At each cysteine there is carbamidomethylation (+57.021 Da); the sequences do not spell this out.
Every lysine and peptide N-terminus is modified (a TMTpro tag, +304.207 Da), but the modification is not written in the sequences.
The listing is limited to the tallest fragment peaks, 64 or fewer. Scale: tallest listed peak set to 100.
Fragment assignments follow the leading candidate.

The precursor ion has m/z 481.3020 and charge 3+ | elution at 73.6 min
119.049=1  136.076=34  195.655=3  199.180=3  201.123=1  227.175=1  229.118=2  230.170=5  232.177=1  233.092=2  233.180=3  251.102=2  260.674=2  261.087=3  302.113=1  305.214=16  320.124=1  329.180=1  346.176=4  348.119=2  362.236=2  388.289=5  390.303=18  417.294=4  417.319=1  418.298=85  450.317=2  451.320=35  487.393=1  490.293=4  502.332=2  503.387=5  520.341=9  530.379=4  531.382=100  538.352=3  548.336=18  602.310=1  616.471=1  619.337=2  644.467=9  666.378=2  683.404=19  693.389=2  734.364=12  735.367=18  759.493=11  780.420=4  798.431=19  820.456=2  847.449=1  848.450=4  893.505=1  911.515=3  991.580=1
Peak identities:
136.076,Y immonium
199.180,int. LL-CO
201.123,int. LD-CO
227.175,int. LL
229.118,int. LD
233.092,int. YS(-h2o)
260.674,y2 2+
305.214,whole tag
348.119,int. DYS(-h2o)
390.303,a1
418.298,b1
451.320,y1
502.332,y2-H2O
503.387,a2
520.341,y2
531.382,b2
616.471,a3
644.467,b3
666.378,y3-NH3
683.404,y3
759.493,b4
780.420,y4-H2O
798.431,y4
893.505,y5-H2O
911.515,y5
991.580,b6
Top hit: ILLDYS(-h2o)K (confidence 65%) or ILDLYS(-h2o)K (confidence 10%) or something else (confidence 25%)
Precursor neutral mass: 1440.884 Da

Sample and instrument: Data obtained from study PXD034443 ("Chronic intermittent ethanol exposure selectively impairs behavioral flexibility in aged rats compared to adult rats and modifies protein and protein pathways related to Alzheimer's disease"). Sample organism: Rattus norvegicus. The sample: material: hippocampus; time: aged (70 weeks old at start); tmt mix: ethanol gavage and water gavage rats; fraction: 16. The protease used was trypsin. Run on Q Exactive HF.